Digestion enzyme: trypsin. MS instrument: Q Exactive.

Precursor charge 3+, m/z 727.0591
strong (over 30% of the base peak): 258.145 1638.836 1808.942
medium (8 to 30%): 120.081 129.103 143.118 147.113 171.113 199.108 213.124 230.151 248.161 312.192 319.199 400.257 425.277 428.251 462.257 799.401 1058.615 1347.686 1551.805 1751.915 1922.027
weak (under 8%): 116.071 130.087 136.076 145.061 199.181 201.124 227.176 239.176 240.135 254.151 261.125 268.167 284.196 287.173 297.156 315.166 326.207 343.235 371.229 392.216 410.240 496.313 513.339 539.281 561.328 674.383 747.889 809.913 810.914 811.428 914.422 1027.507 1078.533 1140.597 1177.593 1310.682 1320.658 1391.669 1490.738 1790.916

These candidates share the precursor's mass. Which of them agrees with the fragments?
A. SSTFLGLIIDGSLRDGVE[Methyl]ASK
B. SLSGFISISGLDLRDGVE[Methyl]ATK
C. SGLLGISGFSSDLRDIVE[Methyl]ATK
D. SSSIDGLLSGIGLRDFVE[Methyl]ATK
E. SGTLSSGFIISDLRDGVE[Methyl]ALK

SGLLGISGFSSDLRDIVE[Methyl]ATK, option C.

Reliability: strong
What each peak is: y1 (147.11) | y2 (248.16) | y3 (319.20) | y4 (462.26) | y5 (561.33) | y9 (1058.62) | y13++ (747.89) | y14 (1551.81) | y15 (1638.84) | y16 (1751.92) | y17 (1808.94) | y18 (1922.03) | b2 (145.06) | b3 (258.15) | b4 (371.23) | b5 (428.25) | y1-H2O (129.10) | y1-NH3 (130.09) | y2-NH3++ (116.07) | y15-H2O++ (810.91) | y17-H2O (1790.92) | b3-H2O (240.14) | b5-H2O (410.24) | a3 (230.15) | a4 (343.24) | a5 (400.26) | int. GL-CO (143.12) | int. GL (171.11) | int. LL-CO (199.18) | int. IS (201.12) | int. LL (227.18) | int. GLL (284.20) | int. GISG (315.17) | imm. F (120.08)